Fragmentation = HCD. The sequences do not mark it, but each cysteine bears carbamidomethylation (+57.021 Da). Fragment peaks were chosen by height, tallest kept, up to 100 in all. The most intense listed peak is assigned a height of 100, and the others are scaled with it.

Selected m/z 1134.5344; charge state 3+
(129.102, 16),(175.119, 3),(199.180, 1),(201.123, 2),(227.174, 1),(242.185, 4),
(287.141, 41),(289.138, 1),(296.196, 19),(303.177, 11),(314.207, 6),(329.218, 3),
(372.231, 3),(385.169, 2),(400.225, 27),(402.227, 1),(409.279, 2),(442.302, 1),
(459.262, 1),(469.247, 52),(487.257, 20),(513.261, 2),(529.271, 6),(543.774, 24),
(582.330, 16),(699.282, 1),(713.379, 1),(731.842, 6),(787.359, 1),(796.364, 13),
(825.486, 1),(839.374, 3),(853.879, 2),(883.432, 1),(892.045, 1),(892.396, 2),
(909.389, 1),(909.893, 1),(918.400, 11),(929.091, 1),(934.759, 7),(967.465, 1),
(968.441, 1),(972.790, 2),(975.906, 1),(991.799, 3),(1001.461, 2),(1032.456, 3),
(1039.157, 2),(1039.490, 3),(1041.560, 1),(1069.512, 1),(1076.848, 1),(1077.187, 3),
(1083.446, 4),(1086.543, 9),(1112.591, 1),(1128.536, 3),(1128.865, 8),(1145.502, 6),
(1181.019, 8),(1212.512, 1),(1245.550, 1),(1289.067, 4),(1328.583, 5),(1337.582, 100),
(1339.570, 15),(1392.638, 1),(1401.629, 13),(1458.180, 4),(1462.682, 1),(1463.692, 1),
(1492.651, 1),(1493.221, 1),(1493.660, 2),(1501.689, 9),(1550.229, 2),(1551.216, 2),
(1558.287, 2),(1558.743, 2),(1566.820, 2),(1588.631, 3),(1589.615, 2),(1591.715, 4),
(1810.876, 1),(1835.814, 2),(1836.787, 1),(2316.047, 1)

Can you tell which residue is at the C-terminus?
Arginine (R)

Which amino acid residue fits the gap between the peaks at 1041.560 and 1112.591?
The residue matching the gap of 71.031 is alanine (A), residue mass 71.037.

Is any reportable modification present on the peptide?
Yes, report acetylation on the N-terminus.

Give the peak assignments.
175.119 [y1]; 199.180 [int LL-CO]; 201.123 [int LS]; 227.174 [int LL]; 242.185 [int LK]; 287.141 [b2]; 296.196 [int LLS-H2O]; 303.177 [y2]; 314.207 [int LLS]; 329.218 [int SLK]; 372.231 [a3]; 385.169 [int PSEA]; 400.225 [b3]; 442.302 [int LSLK]; 459.262 [a4]; 469.247 [b4-H2O]; 487.257 [b4]; 529.271 [y4]; 543.774 [y8++]; 582.330 [b5-H2O]; 699.282 [int PELDED]; 731.842 [y12++]; 787.359 [y13-H2O++]; 796.364 [y13++]; 825.486 [b7]; 853.879 [y14++]; 883.432 [y7-NH3]; 909.389 [y15-H2O++]; 909.893 [y15-NH3++]; 918.400 [y15++]; 975.906 [y16++]; 1001.461 [y26+++]; 1032.456 [y17++]; 1039.157 [y27+++]; 1039.490 [y27+++ iso1]; 1041.560 [b9]; 1069.512 [y8-NH3]; 1076.848 [y28+++]; 1077.187 [y28+++ iso1]; 1086.543 [y8]; 1112.591 [b10]; 1128.536 [p-H2O+++]; 1128.865 [p-NH3+++]; 1145.502 [y19++]; 1181.019 [y20++]; 1245.550 [y21++]; 1289.067 [y22++]; 1328.583 [y23-H2O++]; 1337.582 [y23++]; 1392.638 [y24-H2O++]; 1401.629 [y24++]; 1458.180 [y25++]; 1462.682 [y12]; 1463.692 [y12 iso1]; 1501.689 [y26++]; 1550.229 [b27++]; 1566.820 [b14]; 1591.715 [y13]; 1810.876 [b16]; 2316.047 [b21]

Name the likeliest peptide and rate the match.
(+42.01)-MLLSLKPSEAPELDEDEGFGDWSQRPEQR
Reliability: near certain, 99%